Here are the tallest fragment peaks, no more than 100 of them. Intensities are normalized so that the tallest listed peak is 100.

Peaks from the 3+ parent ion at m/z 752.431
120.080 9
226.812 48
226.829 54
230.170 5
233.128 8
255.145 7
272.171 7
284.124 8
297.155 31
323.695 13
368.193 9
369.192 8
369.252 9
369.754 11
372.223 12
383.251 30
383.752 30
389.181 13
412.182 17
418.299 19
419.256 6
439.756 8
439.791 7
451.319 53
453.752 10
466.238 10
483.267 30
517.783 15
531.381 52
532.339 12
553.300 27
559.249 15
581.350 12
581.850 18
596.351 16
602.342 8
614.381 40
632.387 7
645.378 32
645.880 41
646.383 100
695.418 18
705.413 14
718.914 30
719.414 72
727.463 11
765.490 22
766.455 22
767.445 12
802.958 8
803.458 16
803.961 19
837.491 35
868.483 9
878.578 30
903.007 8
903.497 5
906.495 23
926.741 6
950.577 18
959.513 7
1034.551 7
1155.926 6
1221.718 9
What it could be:
1. (tmtpro)-NLNPYQASLIAAVLPNPR, probability 0.50
2. (tmtpro)-NINPYQASLIAAVLPNPR, probability 0.50
Measured neutral mass: 2254.271 Da
Ions assigned, taking the likeliest candidate:
646.383	b(3)
837.491	y(8)
483.267	y(4)
906.495	b(5)
766.455	y(7)
950.577	y(9)
695.418	y(6)
596.351	y(5)
389.181	int PYQ
532.339	b(2)
466.238	y(4)-NH3
1221.718	y(12)
255.145	y(2)-NH3
1034.551	b(6)
272.171	y(2)
419.256	b(1)

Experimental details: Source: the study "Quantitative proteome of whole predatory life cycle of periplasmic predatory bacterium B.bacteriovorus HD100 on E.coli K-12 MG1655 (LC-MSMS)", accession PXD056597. Organism(s): Bdellovibrio bacteriovorus HD100. Experimental condition: strain: HD100 and K-12 MG1655; material: cell pellet; genotype: wild type; medium: Ca/HEPES buffer. The sample was digested using trypsin. Acquisition was done on Orbitrap Fusion Lumos.